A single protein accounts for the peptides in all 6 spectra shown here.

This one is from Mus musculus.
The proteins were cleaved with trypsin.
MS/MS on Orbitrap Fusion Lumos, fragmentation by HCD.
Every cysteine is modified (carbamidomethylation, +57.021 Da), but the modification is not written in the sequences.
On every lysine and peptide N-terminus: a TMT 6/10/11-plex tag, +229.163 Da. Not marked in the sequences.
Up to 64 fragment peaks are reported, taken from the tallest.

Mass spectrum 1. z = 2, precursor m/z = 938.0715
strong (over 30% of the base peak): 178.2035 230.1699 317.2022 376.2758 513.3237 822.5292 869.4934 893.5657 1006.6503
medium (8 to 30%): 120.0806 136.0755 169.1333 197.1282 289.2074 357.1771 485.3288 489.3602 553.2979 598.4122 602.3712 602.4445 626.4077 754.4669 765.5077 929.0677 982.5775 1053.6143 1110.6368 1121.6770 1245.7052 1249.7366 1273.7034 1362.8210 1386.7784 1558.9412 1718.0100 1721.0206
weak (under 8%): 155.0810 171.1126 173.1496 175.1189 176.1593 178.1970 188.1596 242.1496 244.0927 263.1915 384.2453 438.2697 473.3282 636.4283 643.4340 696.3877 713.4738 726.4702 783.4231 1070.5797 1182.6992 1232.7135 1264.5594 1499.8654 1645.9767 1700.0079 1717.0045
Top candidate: SPVLQDIAGYLLK
Conf.: almost certain
Identified fragments: 376.2758 (y1), 489.3602 (y2), 602.4445 (y3), 765.5077 (y4), 822.5292 (y5), 893.5657 (y6), 1006.6503 (y7), 1121.6770 (y8), 1249.7366 (y9), 1362.8210 (y10), 1558.9412 (y12), 317.2022 (b1), 513.3237 (b3), 626.4077 (b4), 754.4669 (b5), 869.4934 (b6), 982.5775 (b7), 1053.6143 (b8), 1110.6368 (b9), 1273.7034 (b10), 1386.7784 (b11), 1499.8654 (b12), 1232.7135 (y9-NH3), 289.2074 (a1), 485.3288 (a3), 598.4122 (a4), 726.4702 (a5), 1245.7052 (a10), 929.0677 (precursor-H2O^2), 169.1333 (int(PV-CO)), 197.1282 (int(PV)), 242.1496 (int(LQ)), 244.0927 (int(QD)), 357.1771 (int(LQD)), 438.2697 (int(PVLQ)), 553.2979 (int(PVLQD)), 136.0755 (Y immonium), 230.1699 (cleaved tag)

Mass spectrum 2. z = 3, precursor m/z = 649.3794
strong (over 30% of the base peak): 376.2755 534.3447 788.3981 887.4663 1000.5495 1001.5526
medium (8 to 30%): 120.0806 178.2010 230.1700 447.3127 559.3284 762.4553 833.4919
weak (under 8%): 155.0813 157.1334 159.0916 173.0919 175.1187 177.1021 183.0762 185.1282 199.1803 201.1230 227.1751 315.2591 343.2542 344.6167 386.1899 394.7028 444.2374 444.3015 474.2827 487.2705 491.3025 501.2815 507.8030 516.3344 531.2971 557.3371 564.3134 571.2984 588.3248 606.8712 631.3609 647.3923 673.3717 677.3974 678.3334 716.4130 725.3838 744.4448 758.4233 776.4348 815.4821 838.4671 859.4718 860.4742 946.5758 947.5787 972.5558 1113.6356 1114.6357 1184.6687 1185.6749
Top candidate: ITDNDVLIAIDSAK
Conf.: almost certain
Identified fragments: 376.2755 (y1), 447.3127 (y2), 534.3447 (y3), 762.4553 (y5), 833.4919 (y6), 946.5758 (y7), 343.2542 (b1), 444.3015 (b2), 559.3284 (b3), 673.3717 (b4), 788.3981 (b5), 887.4663 (b6), 1000.5495 (b7), 1113.6356 (b8), 1184.6687 (b9), 516.3344 (y3-H2O), 631.3609 (y4-H2O), 744.4448 (y5-H2O), 815.4821 (y6-H2O), 315.2591 (a1), 859.4718 (a6), 972.5558 (a7), 157.1334 (int(IA-CO)), 185.1282 (int(IA)), 199.1803 (int(LI-CO)), 227.1751 (int(LI)), 230.1700 (cleaved tag), 860.4742 (a6+i), 947.5787 (y7+i), 1001.5526 (b7+i)

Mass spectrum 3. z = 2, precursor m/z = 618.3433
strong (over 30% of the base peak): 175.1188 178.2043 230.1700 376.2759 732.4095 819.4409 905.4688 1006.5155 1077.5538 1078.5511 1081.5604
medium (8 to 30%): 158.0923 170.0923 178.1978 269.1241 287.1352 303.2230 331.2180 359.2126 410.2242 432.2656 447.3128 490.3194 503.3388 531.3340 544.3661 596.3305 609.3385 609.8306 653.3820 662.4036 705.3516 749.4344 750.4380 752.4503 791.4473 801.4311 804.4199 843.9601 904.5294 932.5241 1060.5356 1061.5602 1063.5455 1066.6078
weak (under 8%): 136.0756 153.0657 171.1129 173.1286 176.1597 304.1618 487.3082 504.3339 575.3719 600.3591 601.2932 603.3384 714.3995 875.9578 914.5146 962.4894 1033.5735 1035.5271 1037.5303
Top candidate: TTVSNSLER
Conf.: almost certain
Identified fragments: 175.1188 (y1), 304.1618 (y2), 705.3516 (y6), 804.4199 (y7), 905.4688 (y8), 331.2180 (b1), 432.2656 (b2), 531.3340 (b3), 732.4095 (b5), 819.4409 (b6), 932.5241 (b7), 1061.5602 (b8), 158.0923 (y1-NH3), 287.1352 (y2-NH3), 601.2932 (y5-NH3), 600.3591 (b4-H2O), 714.3995 (b5-H2O), 801.4311 (b6-H2O), 914.5146 (b7-H2O), 303.2230 (a1), 503.3388 (a3), 791.4473 (a6), 904.5294 (a7), 1033.5735 (a8), 609.3385 (precursor-H2O^2), 609.8306 (precursor-NH3^2), 230.1700 (cleaved tag)

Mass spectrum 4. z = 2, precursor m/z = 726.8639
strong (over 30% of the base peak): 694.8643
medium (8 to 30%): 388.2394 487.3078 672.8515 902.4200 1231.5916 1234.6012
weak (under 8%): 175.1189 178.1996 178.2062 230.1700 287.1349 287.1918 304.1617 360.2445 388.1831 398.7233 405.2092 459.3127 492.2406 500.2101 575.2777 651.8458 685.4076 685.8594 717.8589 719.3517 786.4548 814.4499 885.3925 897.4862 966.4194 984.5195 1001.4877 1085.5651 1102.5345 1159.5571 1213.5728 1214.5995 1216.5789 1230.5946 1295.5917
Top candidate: GTVPTEM[+15.9949]STER
Conf.: almost certain
Identified fragments: 175.1189 (y1), 304.1617 (y2), 405.2092 (y3), 492.2406 (y4), 966.4194 (y8), 287.1918 (b1), 388.2394 (b2), 487.3078 (b3), 685.4076 (b5), 814.4499 (b6), 287.1349 (y2-NH3), 388.1831 (y3-NH3), 575.2777 (y5-CH4SO), 902.4200 (y8-CH4SO), 1001.4877 (y9-CH4SO), 1102.5345 (y10-CH4SO), 897.4862 (b7-CH4SO), 984.5195 (b8-CH4SO), 1085.5651 (b9-CH4SO), 360.2445 (a2), 459.3127 (a3), 786.4548 (a6), 694.8643 (precursor-CH4SO^2), 717.8589 (precursor-H2O^2), 230.1700 (cleaved tag)

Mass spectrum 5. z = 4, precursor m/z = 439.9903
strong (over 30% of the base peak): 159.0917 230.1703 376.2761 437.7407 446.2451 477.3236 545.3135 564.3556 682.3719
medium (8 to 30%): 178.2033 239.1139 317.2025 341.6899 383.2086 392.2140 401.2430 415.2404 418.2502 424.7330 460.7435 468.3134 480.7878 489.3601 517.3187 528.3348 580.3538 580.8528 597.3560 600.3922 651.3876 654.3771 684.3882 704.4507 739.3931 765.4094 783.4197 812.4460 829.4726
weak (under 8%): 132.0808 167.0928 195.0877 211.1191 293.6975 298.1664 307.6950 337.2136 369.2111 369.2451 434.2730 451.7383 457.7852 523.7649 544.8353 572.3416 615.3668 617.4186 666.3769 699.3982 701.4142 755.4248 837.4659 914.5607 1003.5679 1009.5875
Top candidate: SEVHTHWSSTK
Conf.: almost certain
Identified fragments: 376.2761 (y1), 477.3236 (y2), 564.3556 (y3), 651.3876 (y4), 837.4659 (y5), 317.2025 (b1), 446.2451 (b2), 545.3135 (b3), 682.3719 (b4), 341.6899 (b4^2), 783.4197 (b5), 392.2140 (b5^2), 460.7435 (b6^2), 765.4094 (b5-H2O), 383.2086 (b5-H2O^2), 451.7383 (b6-H2O^2), 418.2502 (a2), 517.3187 (a3), 654.3771 (a4), 755.4248 (a5), 211.1191 (int(HT-CO)), 239.1139 (int(HT)), 159.0917 (W immonium), 230.1703 (cleaved tag)
Further peaks fit a co-eluting peptide: RVESQLK, 3+, precursor 439.95. Ions: 489.3601 (y2), 617.4186 (y3), 701.4142 (b4), 704.4507 (y4), 829.4726 (b5)

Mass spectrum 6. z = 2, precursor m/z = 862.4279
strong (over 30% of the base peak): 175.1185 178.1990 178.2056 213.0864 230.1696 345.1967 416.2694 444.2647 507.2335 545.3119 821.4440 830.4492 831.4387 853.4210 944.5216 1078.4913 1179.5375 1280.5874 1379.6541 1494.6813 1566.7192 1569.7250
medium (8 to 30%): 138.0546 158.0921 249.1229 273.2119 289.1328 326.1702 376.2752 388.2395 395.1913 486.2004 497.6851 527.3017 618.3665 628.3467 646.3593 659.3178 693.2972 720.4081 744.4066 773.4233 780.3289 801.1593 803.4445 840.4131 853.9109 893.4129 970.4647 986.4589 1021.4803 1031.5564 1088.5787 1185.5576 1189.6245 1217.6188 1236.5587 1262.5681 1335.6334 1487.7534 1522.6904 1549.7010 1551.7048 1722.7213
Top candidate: DVTTGQLSGESNMR
Conf.: almost certain
Identified fragments: 175.1185 (y1), 507.2335 (y4), 693.2972 (y6), 780.3289 (y7), 893.4129 (y8), 1021.4803 (y9), 1078.4913 (y10), 1179.5375 (y11), 1280.5874 (y12), 1379.6541 (y13), 345.1967 (b1), 444.2647 (b2), 545.3119 (b3), 646.3593 (b4), 831.4387 (b6), 944.5216 (b7), 1031.5564 (b8), 1088.5787 (b9), 1217.6188 (b10), 158.0921 (y1-NH3), 289.1328 (y2-NH3), 1262.5681 (y12-H2O), 527.3017 (b3-H2O), 628.3467 (b4-H2O), 416.2694 (a2), 618.3665 (a4), 803.4445 (a6), 1189.6245 (a10), 853.4210 (precursor-H2O^2), 853.9109 (precursor-NH3^2), 230.1696 (cleaved tag)

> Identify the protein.
Apolipoprotein B-100 (Apob, E9Q414).